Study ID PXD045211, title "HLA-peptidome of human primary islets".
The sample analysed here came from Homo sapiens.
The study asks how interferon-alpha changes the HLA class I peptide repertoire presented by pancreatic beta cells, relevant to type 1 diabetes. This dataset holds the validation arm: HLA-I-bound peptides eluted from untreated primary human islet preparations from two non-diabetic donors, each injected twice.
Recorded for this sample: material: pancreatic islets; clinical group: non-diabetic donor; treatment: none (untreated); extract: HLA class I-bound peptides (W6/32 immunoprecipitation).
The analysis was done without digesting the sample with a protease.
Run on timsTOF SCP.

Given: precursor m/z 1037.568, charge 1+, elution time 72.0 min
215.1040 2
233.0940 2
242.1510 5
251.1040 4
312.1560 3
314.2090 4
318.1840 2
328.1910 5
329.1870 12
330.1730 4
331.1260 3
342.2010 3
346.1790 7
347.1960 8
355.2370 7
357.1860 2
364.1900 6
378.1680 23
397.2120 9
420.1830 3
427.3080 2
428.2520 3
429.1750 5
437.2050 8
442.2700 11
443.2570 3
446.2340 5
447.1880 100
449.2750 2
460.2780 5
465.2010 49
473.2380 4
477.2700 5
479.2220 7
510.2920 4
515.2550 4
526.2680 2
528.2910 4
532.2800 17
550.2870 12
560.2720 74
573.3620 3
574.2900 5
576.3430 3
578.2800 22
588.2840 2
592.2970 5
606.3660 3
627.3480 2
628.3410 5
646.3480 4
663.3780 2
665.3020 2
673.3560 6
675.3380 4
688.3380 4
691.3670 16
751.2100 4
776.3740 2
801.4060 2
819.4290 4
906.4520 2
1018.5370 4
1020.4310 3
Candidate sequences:
* DVYSILQSI: very strong
PTMs: none
Calculated mass: 1036.5441 Da
Matched intensity: 73%
Protein match: Exostosin-2 (EXT2, Q93063)
Location: 372-380
Precursor neutral mass: 1036.561 Da
Assigned peaks:
| m/z | ion |
|---|---|
| 215.1040 | b(2) |
| 233.0940 | int YS-H2O |
| 242.1510 | int LQ |
| 251.1040 | int YS |
| 314.2090 | int SIL |
| 329.1870 | y(3)-H2O |
| 346.1790 | int YSI-H2O |
| 347.1960 | y(3) |
| 355.2370 | int ILQ |
| 364.1900 | int YSI |
| 378.1680 | b(3) |
| 437.2050 | a(4) |
| 442.2700 | y(4)-H2O |
| 443.2570 | y(4)-NH3 |
| 447.1880 | b(4)-H2O |
| 460.2780 | y(4) |
| 465.2010 | b(4) |
| 477.2700 | int YSIL |
| 550.2870 | a(5) |
| 560.2720 | b(5)-H2O |
| 573.3620 | y(5) |
| 578.2800 | b(5) |
| 663.3780 | a(6) |
| 673.3560 | b(6)-H2O |
| 691.3670 | b(6) |
| 801.4060 | b(7)-H2O |
| 819.4290 | b(7) |
| 906.4520 | b(8) |